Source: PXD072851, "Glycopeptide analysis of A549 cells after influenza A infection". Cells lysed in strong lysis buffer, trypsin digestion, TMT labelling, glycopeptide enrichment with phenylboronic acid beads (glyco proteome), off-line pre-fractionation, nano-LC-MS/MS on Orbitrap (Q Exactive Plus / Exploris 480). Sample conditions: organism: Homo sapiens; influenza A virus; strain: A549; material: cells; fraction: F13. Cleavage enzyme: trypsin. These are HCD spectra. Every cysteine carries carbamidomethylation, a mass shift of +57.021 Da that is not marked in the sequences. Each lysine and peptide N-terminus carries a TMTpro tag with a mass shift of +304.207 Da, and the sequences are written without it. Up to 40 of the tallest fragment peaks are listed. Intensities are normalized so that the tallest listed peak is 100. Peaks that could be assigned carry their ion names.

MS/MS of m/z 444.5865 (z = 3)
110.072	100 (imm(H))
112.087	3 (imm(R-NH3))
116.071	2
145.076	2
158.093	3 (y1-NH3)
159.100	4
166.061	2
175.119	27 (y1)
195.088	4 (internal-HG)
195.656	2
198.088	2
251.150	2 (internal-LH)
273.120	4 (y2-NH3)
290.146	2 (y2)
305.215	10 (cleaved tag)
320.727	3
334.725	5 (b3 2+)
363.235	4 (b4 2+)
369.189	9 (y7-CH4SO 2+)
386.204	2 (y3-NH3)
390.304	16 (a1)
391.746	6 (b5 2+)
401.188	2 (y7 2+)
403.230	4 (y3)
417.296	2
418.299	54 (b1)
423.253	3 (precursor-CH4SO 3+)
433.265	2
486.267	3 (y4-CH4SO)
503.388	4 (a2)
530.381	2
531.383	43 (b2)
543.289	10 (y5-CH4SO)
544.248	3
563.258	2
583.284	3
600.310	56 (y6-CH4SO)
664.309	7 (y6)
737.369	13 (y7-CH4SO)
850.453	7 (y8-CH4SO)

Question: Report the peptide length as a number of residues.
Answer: Number of residues: 9.

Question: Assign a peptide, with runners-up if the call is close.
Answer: ILHGGM[Oxidation]IDR [very high]

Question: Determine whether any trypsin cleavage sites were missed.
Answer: Zero.